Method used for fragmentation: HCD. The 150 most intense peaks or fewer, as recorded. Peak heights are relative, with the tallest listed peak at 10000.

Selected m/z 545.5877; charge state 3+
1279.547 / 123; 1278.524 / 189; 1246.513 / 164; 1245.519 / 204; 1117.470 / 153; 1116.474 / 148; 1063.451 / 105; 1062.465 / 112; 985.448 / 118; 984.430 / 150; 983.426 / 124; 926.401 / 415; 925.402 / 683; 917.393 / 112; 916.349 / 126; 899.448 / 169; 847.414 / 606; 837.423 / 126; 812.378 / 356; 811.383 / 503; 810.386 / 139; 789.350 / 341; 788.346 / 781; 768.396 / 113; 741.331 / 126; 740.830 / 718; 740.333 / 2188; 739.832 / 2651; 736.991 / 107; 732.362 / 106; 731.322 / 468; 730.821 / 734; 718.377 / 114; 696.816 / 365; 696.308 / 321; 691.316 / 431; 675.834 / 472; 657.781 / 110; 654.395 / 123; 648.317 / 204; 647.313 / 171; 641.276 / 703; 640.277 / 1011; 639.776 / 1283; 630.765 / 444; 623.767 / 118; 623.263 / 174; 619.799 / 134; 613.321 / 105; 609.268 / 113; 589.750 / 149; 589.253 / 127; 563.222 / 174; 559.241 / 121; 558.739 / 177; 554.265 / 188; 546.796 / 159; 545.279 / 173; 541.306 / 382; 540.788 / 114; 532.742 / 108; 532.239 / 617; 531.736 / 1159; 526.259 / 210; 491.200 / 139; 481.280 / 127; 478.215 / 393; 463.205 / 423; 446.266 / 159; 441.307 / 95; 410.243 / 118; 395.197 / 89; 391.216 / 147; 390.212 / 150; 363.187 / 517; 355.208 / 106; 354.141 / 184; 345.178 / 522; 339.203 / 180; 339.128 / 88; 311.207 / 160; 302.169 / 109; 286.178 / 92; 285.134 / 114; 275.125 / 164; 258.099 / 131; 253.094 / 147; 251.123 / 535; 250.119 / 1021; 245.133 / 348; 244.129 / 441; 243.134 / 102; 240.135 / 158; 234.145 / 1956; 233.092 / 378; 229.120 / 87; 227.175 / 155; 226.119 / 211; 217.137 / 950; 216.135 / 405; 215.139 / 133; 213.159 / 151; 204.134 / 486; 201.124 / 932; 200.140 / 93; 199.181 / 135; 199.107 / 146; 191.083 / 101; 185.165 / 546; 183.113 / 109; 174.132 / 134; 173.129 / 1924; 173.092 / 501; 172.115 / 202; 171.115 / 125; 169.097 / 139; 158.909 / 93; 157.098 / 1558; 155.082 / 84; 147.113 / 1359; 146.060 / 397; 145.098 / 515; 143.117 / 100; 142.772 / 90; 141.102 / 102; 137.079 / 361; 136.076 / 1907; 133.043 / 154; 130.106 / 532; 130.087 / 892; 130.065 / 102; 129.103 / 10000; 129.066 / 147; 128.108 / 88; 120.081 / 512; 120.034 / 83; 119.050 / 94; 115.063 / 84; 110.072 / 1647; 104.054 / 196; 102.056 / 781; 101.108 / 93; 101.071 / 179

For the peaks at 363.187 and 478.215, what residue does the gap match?
Observed difference: 115.028. Matching residue: aspartate (D). Residue mass: 115.027.

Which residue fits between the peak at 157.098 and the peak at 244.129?
Taking the difference yields 87.031, in agreement with serine (S), residue mass 87.032.

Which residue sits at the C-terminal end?
The residue is lysine (K).

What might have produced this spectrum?
GVSLTN[+0.9840]HHFYDESK [0.99]

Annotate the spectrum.
101.11 immonium K
102.06 immonium E
110.07 immonium H
120.08 immonium F
129.10 a2
130.09 y1-NH3
130.11 a2 isotope
136.08 immonium Y
137.08 immonium Y isotope
147.11 y1
157.10 b2
173.09 y3-H2O^2+
173.13 int(SL-CO)
174.13 int(SL-CO) isotope
183.11 int(SL-H2O)
201.12 int(SL)
215.14 int(LT)
216.14 a3
226.12 b3-H2O
234.15 y2
244.13 b3
253.09 int(N[+0.9840]H)
275.13 int(HH)
285.13 int(HF)
302.17 int(SLT)
339.20 b4-H2O
345.18 y3-H2O
354.14 int(TN[+0.9840]H)
363.19 y3
463.21 y7^2+
478.22 y4
491.20 int(TN[+0.9840]HH)
531.74 y8^2+
532.24 y8^2+ isotope
532.74 y8^2+ 2nd isotope
563.22 int(HFYD)
589.25 y9^2+
589.75 y9^2+ isotope
623.26 y5-H2O
630.77 y10-H2O^2+
639.78 y10^2+
640.28 y10^2+ isotope
696.31 y11^2+
696.82 y11^2+ isotope
730.82 y12-H2O^2+
731.32 y12-H2O^2+ isotope
739.83 y12^2+
740.33 y12^2+ isotope
740.83 y12^2+ 2nd isotope
741.33 y12^2+ 3rd isotope
788.35 y6
789.35 y6 isotope
847.41 b8
925.40 y7
926.40 y7 isotope
1062.47 y8

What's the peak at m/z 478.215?
m/z 478.215 = y4; the last 4 residues (DESK), charge 1+.